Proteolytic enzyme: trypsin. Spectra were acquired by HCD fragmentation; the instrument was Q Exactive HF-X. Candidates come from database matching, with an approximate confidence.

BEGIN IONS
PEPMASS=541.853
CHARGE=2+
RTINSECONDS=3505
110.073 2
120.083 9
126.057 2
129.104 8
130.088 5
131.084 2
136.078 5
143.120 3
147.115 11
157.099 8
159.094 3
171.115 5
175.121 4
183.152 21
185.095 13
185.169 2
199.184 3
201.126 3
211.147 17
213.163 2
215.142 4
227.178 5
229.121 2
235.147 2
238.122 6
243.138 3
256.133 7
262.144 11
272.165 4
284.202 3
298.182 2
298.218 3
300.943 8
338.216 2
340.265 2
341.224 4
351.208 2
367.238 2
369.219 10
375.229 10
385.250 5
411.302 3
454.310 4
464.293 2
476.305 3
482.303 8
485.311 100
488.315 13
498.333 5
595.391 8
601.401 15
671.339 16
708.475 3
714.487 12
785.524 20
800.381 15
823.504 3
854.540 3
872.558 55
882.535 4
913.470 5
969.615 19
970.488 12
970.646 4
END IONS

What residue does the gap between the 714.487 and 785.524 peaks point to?
Delta = 71.037; match: alanine (A) (residue mass 71.037).

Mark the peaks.
147.115 (y1 +K), 262.144 (y2 +D), 375.229 (y3 +L), 488.315 (y4 +L), 601.401 (y5 +L), 714.487 (y6 +L), 785.524 (y7 +A), 872.558 (y8 +S), 969.615 (y9 +P), 485.311 (y9^2), 211.147 (b2 +LP), 298.182 (b3 +S), 369.219 (b4 +A), 482.303 (b5 +L), 595.391 (b6 +L), 708.475 (b7 +L), 129.104 (y1-H2O), 130.088 (y1-NH3), 854.540 (y8-H2O), 476.305 (y9-H2O^2), 351.208 (b4-H2O), 464.293 (b5-H2O), 183.152 (a2), 341.224 (a4), 454.310 (a5), 157.099 (PS-CO internal), 185.095 (PS internal), 199.184 (LL-CO internal), 201.126 (LD-CO internal), 227.178 (LL internal), 229.121 (LD internal), 238.122 (PSA-H2O internal), 256.133 (PSA internal), 272.165 (SAL internal), 298.218 (ALL internal), 340.265 (LLL internal), 385.250 (SALL internal), 411.302 (ALLL internal)

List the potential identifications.
LPSALLLLDK (very strong, 99%)
Probably mixed in: LGLEWFYR, 2+, precursor 542.29. Ions: 171.115 (b2), 175.121 (y1), 284.202 (b3), 671.339 (y4), 800.381 (y5), 913.470 (y6), 970.488 (y7)